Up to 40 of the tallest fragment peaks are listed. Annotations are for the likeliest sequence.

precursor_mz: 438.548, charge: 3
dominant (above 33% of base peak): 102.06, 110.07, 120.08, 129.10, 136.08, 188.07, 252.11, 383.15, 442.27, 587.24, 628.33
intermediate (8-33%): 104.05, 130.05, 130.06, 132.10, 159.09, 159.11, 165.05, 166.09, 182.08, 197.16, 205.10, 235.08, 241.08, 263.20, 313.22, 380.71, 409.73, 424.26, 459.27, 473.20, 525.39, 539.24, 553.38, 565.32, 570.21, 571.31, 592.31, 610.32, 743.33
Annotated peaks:
* 110.07 = imm. H
* 102.06 = imm. E
* 628.33 = b6
* 587.24 = y4
* 383.15 = int. NHM
* 442.27 = b4
* 205.10 = y1
* 313.22 = b3
* 159.09 = imm. W
* 610.32 = b6-H2O
* 424.26 = b4-H2O
* 473.20 = y3
* 570.21 = y4-NH3
* 571.31 = b5
* 743.33 = y6
* 104.05 = imm. M
Likeliest peptide: KAIEEGVNHMW
Estimated confidence: 99%
Modifications: none
Calculated mass: 1312.6234 Da
Share of listed intensity explained: 43%
Backbone bonds with an ion: 7 of 10
Stretches of unproven order: K1-I3, H9-M10

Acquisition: Source organism: Homo sapiens. Sarkosyl-insoluble filaments were extracted from cortex of individuals with FTLD-TDP Type C and analysed by chymotryptic peptide mass spectrometry. The aim was to identify the proteins that make up the filaments, including ANXA11 together with TDP-43. Runs are STAGE-tip peptide fractions from two individuals. The proteins were cleaved with chymotrypsin. Spectra were acquired by HCD fragmentation; the instrument was Q Exactive Plus.